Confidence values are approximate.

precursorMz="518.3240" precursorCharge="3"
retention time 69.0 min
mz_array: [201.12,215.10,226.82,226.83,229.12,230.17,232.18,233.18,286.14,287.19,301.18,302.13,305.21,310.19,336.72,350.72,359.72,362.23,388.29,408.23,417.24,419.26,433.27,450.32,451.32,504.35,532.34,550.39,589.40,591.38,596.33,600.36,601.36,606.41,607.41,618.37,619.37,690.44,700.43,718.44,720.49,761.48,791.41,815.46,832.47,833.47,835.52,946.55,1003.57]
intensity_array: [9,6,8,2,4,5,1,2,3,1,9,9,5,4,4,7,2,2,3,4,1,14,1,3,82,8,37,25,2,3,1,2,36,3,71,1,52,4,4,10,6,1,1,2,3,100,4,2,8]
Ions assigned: 201.12 -> internal LS; 215.10 -> internal VD; 229.12 -> internal DI; 286.14 -> internal DIG; 302.13 -> internal SVD; 305.21 -> intact tag; 362.23 -> b1; 419.26 -> b2; 451.32 -> y1; 504.35 -> a3; 532.34 -> b3; 550.39 -> y2; 589.40 -> y3-H2O; 591.38 -> a4; 601.36 -> b4-H2O; 607.41 -> y3; 619.37 -> b4; 690.44 -> a5; 700.43 -> b5-H2O; 718.44 -> b5; 720.49 -> y4; 815.46 -> b6-H2O; 833.47 -> b6; 835.52 -> y5; 946.55 -> b7; 1003.57 -> b8
Candidate: (tmtpro)-GGLSVDIGVK(tmtpro)
Match probability: 99%
Modifications: a TMTpro tag on the N-terminus and a TMTpro tag on K10 | Elemental formula: C57[13C]14H123N13[15N]4O20 | Calculated mass: 1551.9481 Da | Intensity explained: 88% | Bond coverage: 9 of 9 | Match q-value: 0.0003 | From protein: Small ribosomal subunit protein bS1 (rpsA, Q6MP05) | Location: 152-161 | Neutral mass: 1551.950 Da | Order not fixed by the main ion series: none

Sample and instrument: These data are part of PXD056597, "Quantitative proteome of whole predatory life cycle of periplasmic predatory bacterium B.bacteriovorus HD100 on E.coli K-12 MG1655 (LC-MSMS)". The sample material stems from Bdellovibrio bacteriovorus HD100. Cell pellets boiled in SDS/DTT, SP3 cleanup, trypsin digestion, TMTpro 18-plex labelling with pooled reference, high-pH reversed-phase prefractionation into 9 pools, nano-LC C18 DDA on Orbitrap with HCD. The sample: strain: HD100 and K-12 MG1655; material: cell pellet; genotype: wild type; medium: Ca/HEPES buffer. Protease: trypsin. MS instrument: Orbitrap Fusion Lumos.